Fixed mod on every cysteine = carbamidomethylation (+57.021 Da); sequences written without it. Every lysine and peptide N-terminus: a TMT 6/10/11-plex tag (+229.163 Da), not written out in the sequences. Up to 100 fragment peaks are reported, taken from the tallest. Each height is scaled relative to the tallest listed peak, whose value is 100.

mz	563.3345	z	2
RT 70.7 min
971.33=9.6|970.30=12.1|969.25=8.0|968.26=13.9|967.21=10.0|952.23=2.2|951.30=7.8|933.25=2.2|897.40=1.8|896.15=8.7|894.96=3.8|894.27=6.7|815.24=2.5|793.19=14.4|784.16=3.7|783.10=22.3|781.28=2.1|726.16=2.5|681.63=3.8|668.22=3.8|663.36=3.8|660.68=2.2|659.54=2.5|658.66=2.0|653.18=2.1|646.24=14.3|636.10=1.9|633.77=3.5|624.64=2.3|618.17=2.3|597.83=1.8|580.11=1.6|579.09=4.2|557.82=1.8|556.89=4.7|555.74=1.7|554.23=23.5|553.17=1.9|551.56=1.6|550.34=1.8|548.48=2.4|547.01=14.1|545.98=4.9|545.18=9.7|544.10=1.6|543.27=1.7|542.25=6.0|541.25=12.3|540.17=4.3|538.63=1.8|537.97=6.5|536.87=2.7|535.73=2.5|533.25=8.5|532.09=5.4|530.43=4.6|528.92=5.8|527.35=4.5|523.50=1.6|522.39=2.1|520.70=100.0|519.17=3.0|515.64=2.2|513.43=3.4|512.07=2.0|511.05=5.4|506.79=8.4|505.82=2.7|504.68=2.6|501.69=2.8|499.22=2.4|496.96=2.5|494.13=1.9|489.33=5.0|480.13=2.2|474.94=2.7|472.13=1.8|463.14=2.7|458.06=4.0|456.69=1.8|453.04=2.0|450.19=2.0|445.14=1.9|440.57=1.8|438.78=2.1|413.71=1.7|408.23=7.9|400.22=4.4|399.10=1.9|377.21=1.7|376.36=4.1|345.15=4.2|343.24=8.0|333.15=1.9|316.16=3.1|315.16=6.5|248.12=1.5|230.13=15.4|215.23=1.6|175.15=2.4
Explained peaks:
y4	480.13
y5 +V	579.09
y6 +F	726.16
y7 +G	783.10
b3 +LGF	547.01
b4 +V	646.24
b5 +F	793.19
b6 +T	894.27
b7 +G	951.30
b7-H2O	933.25
a3	519.17
prec-H2O++	554.23
y5 M+1	580.11
y7 M+1	784.16
b7 M+1	952.23
Best match: LGFVFTGR [99%]
Formula: C51[13C]4H85N12[15N]O12; Precursor error: -0.1 ppm; Share of listed intensity explained: 22%; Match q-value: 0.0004; Source protein: Phospholipid-transporting ATPase IB (Atp8a2, P98200); Protein's organism: Mus musculus; Order not fixed by the main ion series: none

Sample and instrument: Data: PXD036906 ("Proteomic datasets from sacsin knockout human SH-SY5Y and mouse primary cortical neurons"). Organism: Mus musculus. Proteins were proteolysed with trypsin. Fragmentation: CID. Fragment m/z values are accurate only to about 0.5.